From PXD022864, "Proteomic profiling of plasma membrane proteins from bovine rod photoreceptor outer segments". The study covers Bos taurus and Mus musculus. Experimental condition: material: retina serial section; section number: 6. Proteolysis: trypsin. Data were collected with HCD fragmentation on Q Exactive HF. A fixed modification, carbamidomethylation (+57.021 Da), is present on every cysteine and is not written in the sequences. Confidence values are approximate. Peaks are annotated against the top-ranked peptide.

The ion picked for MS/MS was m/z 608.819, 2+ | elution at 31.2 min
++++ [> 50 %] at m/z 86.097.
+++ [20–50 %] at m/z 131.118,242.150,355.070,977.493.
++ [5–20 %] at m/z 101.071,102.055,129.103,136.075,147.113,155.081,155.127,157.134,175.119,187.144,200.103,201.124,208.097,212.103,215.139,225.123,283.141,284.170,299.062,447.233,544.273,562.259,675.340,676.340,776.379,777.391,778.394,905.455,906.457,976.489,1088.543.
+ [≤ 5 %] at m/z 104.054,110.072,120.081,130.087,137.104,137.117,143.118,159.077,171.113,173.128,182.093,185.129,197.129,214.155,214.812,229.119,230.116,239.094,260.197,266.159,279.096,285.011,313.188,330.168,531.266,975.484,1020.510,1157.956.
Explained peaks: {"y1": 155.127, "y2": 284.170, "y3": 447.233, "y4": 562.259, "y5": 675.340, "y9": 975.484, "b2": 242.150, "b3": 313.188, "y1-H2O": 137.117, "y2-H2O": 266.159, "b2-NH3": 225.123, "a2": 214.155, "internal AGA": 200.103, "internal GAT-H2O": 212.103, "internal GAT": 230.116, "internal TLD": 330.168, "immonium L/I": 86.097, "immonium Q": 101.071, "immonium E": 102.055, "immonium Y": 136.075}
Match: LQAGATLDYEK(+8) (prob. 99%)
Elemental formula: C47[13C]6H85N11[15N]2O19; Monoisotopic mass: 1215.6227 Da; Matched intensity: 43%; Bond coverage: 7 of 10; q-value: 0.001; Species: Mus musculus; Precursor neutral mass: 1215.623 Da; Order not shown by the fragments: L1-Q2, G4-T6